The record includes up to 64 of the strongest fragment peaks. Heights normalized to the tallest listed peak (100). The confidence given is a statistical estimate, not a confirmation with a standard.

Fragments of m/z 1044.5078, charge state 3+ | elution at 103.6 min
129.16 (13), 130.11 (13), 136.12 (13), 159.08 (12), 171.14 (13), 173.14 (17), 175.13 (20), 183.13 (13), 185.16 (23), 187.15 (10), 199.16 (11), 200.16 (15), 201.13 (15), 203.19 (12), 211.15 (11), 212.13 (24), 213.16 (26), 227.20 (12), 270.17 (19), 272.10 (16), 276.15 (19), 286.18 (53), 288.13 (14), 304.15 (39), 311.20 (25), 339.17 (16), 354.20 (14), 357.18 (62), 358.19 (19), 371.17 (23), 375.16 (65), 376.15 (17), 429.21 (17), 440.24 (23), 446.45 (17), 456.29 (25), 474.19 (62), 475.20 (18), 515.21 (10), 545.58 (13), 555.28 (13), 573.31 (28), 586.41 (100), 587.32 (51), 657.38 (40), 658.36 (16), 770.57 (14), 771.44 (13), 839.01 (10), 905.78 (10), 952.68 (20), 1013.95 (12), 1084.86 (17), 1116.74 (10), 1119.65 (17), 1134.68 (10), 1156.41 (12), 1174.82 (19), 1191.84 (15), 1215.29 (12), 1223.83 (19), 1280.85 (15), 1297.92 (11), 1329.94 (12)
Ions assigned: y2 +EK 276.15, y5 +PNV 586.41, y6 +A 657.38, y19^2 1116.74, y21^2 +VD 1223.83, y23^2 +VI 1329.94, b2 +SD 203.19, b3 +T 304.15, b5 +AV 474.19, b6 +V 573.31, y1-18 129.16, b2-18 185.16, b3-18 286.18, b5-18 456.29, b6-18 555.28, a2 175.13, b4-18 or y3-18 357.18, b4 or y3 375.16, imm. Y 136.12, b5 13C 475.20, y5 13C 587.32, y6 13C 658.36
Call: SDTAVVIVDM(+15.99)LNTYEHEDAELLAPNVEK - likely; SDTAVVIVDM(+15.99)LNTYEHEDAELLAPVNEK - long shot
The order of two neighbouring residues is in doubt.
Measured neutral mass: 3130.502 Da

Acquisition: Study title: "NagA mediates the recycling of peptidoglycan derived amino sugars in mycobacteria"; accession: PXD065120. Source species: Mycolicibacterium smegmatis. Conditions of this sample: material: whole cells; medium: Middlebrook 7H9; time: mid-exponential phase (OD600 0.8); genotype: nagA deletion mutant. The protease used was trypsin. The mass spectrometer used for acquisition was Orbitrap Fusion. Fragment tolerance: 0.5 m/z.